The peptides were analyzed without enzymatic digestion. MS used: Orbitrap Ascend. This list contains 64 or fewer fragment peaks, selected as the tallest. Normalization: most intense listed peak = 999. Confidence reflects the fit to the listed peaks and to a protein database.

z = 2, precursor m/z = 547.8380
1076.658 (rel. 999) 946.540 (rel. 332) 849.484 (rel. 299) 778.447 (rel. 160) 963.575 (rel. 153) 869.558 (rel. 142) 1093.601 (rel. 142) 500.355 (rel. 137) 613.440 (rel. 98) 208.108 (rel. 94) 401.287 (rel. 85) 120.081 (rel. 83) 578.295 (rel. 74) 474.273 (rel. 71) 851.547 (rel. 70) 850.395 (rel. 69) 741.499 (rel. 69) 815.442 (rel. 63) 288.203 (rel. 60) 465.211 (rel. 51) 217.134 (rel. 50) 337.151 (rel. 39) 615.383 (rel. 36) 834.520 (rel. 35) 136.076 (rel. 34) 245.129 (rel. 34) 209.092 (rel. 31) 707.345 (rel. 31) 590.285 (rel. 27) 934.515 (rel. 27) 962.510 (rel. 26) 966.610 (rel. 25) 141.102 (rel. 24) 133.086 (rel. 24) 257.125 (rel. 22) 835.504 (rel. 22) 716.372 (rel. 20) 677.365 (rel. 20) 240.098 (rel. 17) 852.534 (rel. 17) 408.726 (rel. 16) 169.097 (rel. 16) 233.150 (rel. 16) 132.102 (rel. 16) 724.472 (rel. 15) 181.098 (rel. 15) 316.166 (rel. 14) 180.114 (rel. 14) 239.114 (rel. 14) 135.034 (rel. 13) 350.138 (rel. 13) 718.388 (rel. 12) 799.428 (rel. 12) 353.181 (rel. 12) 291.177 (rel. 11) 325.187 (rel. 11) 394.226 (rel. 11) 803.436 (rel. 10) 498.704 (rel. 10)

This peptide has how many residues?
Length: 9 residues.

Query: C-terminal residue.
L/I (leucine or isoleucine).

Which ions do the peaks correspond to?
132.102,y1 +L
288.203,y2 +R
401.287,y3 +L
500.355,y4 +V
613.440,y5 +L
741.499,y6 +Q
869.558,y7 +Q
966.610,y8 +P
963.575,b8
724.472,y6-NH3
852.534,y7-NH3
208.108,b2-H2O
209.092,b2-NH3
337.151,b3-NH3
465.211,b4-NH3
578.295,b5-NH3
677.365,b6-NH3
946.540,b8-NH3

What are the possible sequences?
QPQQLVLRL
Match confidence: 99%

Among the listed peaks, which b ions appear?
b8.

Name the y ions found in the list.
y1, y2, y3, y4, y5, y6, y7 and y8.

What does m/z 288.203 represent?
For m/z 288.203, the assignment is y2: the last 2 residues (RL), charge 1+.

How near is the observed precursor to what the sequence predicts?
Computed m/z 547.8377, giving +0.6 ppm error.